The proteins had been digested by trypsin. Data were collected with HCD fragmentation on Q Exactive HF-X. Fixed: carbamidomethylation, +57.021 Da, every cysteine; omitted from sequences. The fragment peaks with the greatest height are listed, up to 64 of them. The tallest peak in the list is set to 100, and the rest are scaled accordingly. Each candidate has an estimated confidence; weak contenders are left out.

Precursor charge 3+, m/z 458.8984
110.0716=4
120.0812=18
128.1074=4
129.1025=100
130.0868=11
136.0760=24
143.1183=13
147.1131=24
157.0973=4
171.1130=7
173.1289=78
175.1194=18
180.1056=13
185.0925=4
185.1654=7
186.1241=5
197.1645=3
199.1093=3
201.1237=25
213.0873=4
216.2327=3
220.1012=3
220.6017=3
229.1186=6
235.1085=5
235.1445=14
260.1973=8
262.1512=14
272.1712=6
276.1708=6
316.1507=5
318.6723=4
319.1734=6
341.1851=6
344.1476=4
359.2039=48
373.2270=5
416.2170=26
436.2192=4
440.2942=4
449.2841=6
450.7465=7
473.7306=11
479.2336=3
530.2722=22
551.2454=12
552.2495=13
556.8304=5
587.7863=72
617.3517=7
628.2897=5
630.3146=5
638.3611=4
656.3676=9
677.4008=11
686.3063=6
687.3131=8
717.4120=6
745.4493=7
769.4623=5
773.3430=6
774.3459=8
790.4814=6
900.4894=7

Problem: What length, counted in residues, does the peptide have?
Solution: The peptide is 12 residues long.

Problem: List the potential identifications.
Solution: SIDLDSVCGRPR, almost certain, 99%

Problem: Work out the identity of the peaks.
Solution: a2 = 173.13, y1 = 175.12, b2 = 201.12, y2 = 272.17, b3 = 316.15, int. DLD = 344.15, y7^2 = 416.22, y8^2 = 473.73, y9^2 = 530.27, y10^2 = 587.79
Apparently also in the isolation window: SGKYDLDFKSPDDPSR, charge 4, m/z 457.47; its peaks: y2 = 262.15, y3 = 359.20, b4 = 436.22, b5 = 551.25, y6 = 686.31, y7 = 773.34